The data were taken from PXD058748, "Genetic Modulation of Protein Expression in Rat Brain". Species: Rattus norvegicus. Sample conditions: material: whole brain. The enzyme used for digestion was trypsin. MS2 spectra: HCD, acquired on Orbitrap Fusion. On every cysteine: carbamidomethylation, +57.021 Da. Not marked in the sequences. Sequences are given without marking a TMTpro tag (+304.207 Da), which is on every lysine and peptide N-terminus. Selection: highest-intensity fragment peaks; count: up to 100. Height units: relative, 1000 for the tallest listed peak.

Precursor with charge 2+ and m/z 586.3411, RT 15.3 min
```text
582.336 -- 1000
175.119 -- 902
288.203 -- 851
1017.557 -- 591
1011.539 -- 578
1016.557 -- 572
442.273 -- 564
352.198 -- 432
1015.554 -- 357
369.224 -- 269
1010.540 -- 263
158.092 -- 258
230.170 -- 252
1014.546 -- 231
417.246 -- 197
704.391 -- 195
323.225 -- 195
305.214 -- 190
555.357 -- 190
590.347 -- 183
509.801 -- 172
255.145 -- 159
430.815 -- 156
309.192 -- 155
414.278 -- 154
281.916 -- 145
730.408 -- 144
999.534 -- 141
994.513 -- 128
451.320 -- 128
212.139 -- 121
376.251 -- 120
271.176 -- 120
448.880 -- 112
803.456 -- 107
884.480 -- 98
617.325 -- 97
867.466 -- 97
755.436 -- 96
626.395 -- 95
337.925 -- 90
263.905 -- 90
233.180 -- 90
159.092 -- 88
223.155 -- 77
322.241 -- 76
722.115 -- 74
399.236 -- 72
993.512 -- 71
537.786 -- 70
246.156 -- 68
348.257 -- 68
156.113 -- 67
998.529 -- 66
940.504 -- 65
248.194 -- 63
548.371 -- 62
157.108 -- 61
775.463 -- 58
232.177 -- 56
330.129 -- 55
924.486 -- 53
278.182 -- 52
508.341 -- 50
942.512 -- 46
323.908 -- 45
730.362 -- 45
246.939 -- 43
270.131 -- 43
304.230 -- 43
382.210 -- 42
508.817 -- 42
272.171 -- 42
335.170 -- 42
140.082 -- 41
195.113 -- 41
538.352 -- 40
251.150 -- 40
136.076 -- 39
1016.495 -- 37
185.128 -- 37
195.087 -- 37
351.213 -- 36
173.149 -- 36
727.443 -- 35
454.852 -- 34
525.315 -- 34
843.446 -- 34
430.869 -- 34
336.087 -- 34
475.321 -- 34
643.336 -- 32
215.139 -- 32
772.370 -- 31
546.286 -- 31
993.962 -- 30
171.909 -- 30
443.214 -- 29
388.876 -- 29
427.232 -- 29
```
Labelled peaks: y1 +R 175.119 | y2 +L 288.203 | y3 +E 417.246 | y4 +E 546.286 | y5 +A 617.325 | y6 +L 730.408 | b1 +H 442.273 | b2 +L 555.357 | b3 +A 626.395 | b4 +E 755.436 | b5 +E 884.480 | y1-H2O 157.108 | y1-NH3 158.092 | y2-NH3 271.176 | y3-H2O 399.236 | a1 414.278 | a4 727.443 | int(AEE) 330.129 | int(LAEE) 443.214 | whole tag 305.214
Peptide candidates:
* HLAEELR | 0.50
* HIAEELR | 0.50
Measured neutral mass: 1170.668 Da